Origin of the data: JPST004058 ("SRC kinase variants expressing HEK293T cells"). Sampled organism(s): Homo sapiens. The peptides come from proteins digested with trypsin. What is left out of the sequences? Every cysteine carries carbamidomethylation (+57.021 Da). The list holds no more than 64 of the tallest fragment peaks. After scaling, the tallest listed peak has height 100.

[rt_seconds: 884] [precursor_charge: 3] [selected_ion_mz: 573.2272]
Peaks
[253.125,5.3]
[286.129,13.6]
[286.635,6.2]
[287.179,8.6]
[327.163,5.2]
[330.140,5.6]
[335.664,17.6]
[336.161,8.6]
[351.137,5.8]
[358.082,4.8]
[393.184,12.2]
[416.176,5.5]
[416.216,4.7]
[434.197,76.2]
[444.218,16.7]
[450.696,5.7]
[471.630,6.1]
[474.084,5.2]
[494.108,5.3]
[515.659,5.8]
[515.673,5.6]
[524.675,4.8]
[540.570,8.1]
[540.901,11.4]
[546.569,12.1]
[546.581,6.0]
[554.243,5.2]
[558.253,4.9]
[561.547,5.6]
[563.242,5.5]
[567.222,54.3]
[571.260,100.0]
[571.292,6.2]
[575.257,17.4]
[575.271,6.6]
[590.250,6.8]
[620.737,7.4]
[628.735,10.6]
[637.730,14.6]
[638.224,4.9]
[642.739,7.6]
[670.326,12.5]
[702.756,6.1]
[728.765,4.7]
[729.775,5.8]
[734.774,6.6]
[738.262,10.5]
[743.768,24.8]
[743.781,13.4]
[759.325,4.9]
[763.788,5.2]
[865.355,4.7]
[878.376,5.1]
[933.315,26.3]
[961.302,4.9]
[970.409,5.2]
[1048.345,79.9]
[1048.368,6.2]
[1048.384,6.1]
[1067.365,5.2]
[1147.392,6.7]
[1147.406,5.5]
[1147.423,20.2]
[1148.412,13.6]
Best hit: SRAEMY[Phospho]DDVHSDGR (confidence 0.99)
Modified residues: phosphorylation on Y6; Elemental formula: C65H101N22O29PS; Mass error: +2.0 ppm; Bonds covered: 8 of 13; Taxon: Homo sapiens; Order not shown by the fragments: S1-E4, S11-D12, G13-R14
Peaks accounted for:
| m/z | ion |
|---|---|
| 286.129 | y5 2+ |
| 287.179 | a3 |
| 330.140 | y3-NH3 |
| 335.664 | y6 2+ |
| 393.184 | y7 2+ |
| 434.197 | y4 |
| 444.218 | b4 |
| 450.696 | y8 2+ |
| 515.673 | b8-H2O 2+ |
| 524.675 | b8 2+ |
| 540.570 | prec-H3PO4 3+ |
| 540.901 | prec-H3PO4 3+ M+1 |
| 567.222 | prec-H2O 3+ |
| 571.260 | y5 |
| 575.257 | b5 |
| 628.735 | y10-H2O 2+ |
| 637.730 | y10 2+ |
| 642.739 | b10 2+ |
| 670.326 | y6 |
| 728.765 | y12-H2O 2+ |
| 734.774 | b12-H2O 2+ |
| 743.768 | b12 2+ |
| 933.315 | b7 |
| 1048.345 | b8 |
| 1147.406 | b9 |